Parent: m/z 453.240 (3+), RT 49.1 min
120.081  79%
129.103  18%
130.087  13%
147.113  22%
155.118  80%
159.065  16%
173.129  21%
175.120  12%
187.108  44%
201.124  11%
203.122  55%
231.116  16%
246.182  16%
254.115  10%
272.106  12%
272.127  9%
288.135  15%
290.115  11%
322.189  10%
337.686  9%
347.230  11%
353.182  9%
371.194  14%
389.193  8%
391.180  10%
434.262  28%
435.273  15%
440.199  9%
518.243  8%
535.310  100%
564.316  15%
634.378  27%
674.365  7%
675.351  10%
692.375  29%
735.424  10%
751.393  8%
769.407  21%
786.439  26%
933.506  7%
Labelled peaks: 147.113 y_1+ +K; 246.182 y_2+ +V; 347.230 y_3+ +T; 434.262 y_4+ +S; 535.310 y_5+ +T; 634.378 y_6+ +V; 735.424 y_7+ +T; 231.116 b_2+ +VM; 288.135 b_3+ +G; 129.103 y_1-H2O+; 130.087 y_1-NH3+; 518.243 b_5-H2O+; 203.122 a_2+; 173.129 int. TV-CO; 201.124 int. TV; 120.081 imm. F
Interpretation: VMGTFSTVTSTVK (confidence 99%)
Modifications: none
Elemental formula: C59H100N14O20S
Monoisotopic mass: 1356.6959 Da
Matched intensity: 53%
Bond coverage: 9 of 12
Protein: Signal recognition particle receptor subunit alpha (SRPRA, P08240)

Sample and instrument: Sample species: Homo sapiens. The sample was digested using trypsin. The experiment used HCD for fragmentation.